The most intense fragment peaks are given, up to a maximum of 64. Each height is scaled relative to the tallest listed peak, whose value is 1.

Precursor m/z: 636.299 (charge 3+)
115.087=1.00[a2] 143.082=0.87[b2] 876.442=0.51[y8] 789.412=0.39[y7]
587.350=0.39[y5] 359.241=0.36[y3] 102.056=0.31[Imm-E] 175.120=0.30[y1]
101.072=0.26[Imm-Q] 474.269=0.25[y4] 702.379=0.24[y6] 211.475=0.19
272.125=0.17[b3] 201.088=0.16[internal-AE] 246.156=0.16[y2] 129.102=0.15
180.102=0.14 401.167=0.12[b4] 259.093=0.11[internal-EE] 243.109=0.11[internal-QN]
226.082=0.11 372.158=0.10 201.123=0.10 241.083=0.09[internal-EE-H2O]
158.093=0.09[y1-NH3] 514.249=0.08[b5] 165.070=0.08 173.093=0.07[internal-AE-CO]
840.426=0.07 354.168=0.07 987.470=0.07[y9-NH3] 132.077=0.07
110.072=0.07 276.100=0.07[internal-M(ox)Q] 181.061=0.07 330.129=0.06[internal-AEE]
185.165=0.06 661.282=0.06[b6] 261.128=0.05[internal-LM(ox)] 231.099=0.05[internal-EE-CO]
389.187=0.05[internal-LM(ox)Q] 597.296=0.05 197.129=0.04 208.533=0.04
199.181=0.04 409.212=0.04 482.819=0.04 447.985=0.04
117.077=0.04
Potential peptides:
  AAEELM(ox)QNQSSDLDLAR	0.99
Modifications: oxidation on M6
Explained intensity: 80%
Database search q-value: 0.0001
From protein: ATP synthase epsilon chain (atpC, Q0K5M8)
Residues: 100-116
Neutral mass: 1905.875 Da
Order not shown by the fragments: Q7-Q9

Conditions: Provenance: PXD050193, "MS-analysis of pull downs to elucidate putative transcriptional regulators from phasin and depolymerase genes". The sample derives from Cupriavidus necator H16. Recorded for this sample: strain: Re2058/pCB113 (derived from H16); material: promoter pull-down eluate from crude protein extract; medium: mineral salts medium with canola oil and urea; treatment: promoter DNA pull-down. The protease used was trypsin. Instrument of acquisition: Q Exactive HF. Fragments with a clear isotope pattern were recalculated as singly charged ions.